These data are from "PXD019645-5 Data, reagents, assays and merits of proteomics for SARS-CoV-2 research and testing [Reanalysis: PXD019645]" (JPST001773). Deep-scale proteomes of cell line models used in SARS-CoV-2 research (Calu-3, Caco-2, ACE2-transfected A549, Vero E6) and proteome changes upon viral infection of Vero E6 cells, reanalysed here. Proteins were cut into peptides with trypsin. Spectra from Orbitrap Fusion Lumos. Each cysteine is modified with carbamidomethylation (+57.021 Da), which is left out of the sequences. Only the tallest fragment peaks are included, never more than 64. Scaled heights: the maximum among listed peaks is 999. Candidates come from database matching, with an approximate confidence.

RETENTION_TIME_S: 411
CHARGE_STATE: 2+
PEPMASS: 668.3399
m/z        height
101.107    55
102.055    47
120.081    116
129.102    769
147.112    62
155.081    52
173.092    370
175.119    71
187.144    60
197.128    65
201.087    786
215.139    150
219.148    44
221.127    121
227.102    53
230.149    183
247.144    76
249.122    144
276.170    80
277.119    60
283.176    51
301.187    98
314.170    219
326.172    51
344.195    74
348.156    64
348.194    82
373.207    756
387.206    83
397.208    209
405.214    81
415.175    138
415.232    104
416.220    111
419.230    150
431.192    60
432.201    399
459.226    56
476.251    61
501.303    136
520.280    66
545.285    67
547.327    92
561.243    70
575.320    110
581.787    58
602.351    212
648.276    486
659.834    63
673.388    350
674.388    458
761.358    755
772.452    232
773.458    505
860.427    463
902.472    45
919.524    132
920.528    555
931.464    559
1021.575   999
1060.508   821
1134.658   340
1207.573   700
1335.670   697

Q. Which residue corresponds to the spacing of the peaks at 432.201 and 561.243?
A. Spacing 129.042 -> glutamate (E), residue mass 129.043.

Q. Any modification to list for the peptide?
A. No.

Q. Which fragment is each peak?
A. 101.107 a1 | 102.055 immonium E | 120.081 immonium F | 175.119 y1 | 276.170 b2 | 348.156 FEA internal | 387.206 b3-18 | 405.214 b3 | 415.175 y3-17 | 432.201 y3 | 459.226 b4-17 | 476.251 b4 | 561.243 y4 | 575.320 b5 | 648.276 y5 | 761.358 y6 | 860.427 y7 | 931.464 y8 | 1060.508 y9 | 1207.573 y10 | 1335.670 precursor

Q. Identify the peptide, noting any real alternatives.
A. KFEAVLSEPCR
Conf.: 0.99

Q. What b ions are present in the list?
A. b2, b3, b4 and b5.